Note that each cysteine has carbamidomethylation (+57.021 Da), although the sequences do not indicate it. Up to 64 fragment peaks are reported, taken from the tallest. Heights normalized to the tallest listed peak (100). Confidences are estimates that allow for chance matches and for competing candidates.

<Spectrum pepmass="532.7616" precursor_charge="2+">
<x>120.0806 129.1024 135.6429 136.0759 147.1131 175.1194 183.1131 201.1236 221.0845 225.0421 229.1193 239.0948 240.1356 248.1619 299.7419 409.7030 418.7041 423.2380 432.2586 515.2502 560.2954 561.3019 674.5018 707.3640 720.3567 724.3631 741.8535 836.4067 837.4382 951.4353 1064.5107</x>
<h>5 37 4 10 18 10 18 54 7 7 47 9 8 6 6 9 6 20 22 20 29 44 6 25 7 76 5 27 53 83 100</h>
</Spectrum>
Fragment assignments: imm. F at 120.0806 | y1 at 175.1194 | a2 at 201.1236 | b2 at 229.1193 | y6-H2O²⁺ at 409.7030 | y6²⁺ at 418.7041 | y3 at 423.2380 | y4 at 560.2954 | y5 at 707.3640 | y6 at 836.4067 | y7 at 951.4353
Suggested sequence: LDEFHTFR, very high, 99%
PTMs: none | Calculated monoisotopic mass: 1063.5087 Da | Mass error: -0.0 ppm | Explained intensity: 41% | Measured neutral mass: 1063.509 Da | Order not shown by the fragments: T6-F7

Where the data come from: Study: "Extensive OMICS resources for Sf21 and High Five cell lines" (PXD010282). The study covers Spodoptera frugiperda and Trichoplusia ni. Conditions of this sample: strain: High Five; material: cells; extract: tryptic peptides, high pH reversed-phase prefractionated; method: MaxQuant Andromeda peak list, HCD FTMS. The proteins were cleaved with trypsin. Charge deconvolution was applied to those fragments whose charge was readable.